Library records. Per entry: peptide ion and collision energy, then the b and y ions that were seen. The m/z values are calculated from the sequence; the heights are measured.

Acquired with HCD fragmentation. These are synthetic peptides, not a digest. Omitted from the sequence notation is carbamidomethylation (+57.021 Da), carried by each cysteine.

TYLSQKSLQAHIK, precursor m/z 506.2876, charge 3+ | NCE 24
626.8723;1.00 = y11++
570.3302;0.32 = y10++
265.1183;0.21 = b2+
708.4039;0.09 = y12++
378.2024;0.03 = b3+
796.4676;0.03 = y7+
147.1128;0.02 = y1+
462.7849;0.02 = y8++
468.2929;0.02 = y4+
526.8142;0.02 = y9++
596.3515;0.02 = y5+
924.5625;0.02 = y8+
260.1969;0.01 = y2+

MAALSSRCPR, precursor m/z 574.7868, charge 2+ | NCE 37
274.1220;1.00 = b3+
203.0849;0.85 = b2+
175.1190;0.21 = y1+
509.2665;0.21 = y9++
272.1717;0.19 = y2+
473.7480;0.18 = y8++
432.2024;0.15 = y3+
717.3712;0.10 = b7+
762.3676;0.10 = y6+
946.4887;0.07 = y8+
877.4019;0.06 = b8+
438.2294;0.05 = y7++
675.3355;0.05 = y5+
381.6874;0.04 = y6++
387.2061;0.04 = b4+
875.4516;0.04 = y7+
974.4547;0.04 = b9+
338.1714;0.03 = y5++
1017.5258;0.03 = y9+

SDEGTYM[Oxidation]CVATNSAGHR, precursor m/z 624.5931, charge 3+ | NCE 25
770.8352;1.00 = y14++
835.3565;0.68 = y15++
203.0663;0.64 = b2+
691.8006;0.54 = y12++
813.3962;0.43 = y8+
610.2690;0.25 = y11++
641.3114;0.24 = y6+
536.7513;0.22 = y10++
742.3591;0.22 = y7+
332.1089;0.20 = b3+
742.3245;0.20 = y13++
407.2017;0.17 = y8++
527.2685;0.15 = y5+
440.2365;0.12 = y4+
369.1993;0.11 = y3+
371.6832;0.10 = y7++
1072.4952;0.10 = y10+
175.1190;0.09 = y1+
912.4646;0.09 = y9+
490.1780;0.07 = b5+
892.8700;0.07 = y16++
389.1303;0.04 = b4+
456.7359;0.04 = y9++
960.3074;0.03 = b8+

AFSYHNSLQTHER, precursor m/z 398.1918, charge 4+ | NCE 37
542.2681;1.00 = y4+
175.1190;0.91 = y1+
441.2205;0.77 = y3+
670.3267;0.74 = y5+
304.1616;0.64 = y2+
984.4857;0.51 = y8+
221.1139;0.35 = y3++
870.4428;0.35 = y7+
783.4108;0.22 = y6+
561.2759;0.17 = y9++
224.1138;0.09 = y5+++
374.5197;0.09 = y9+++
219.1128;0.08 = b2+
271.6377;0.07 = y4++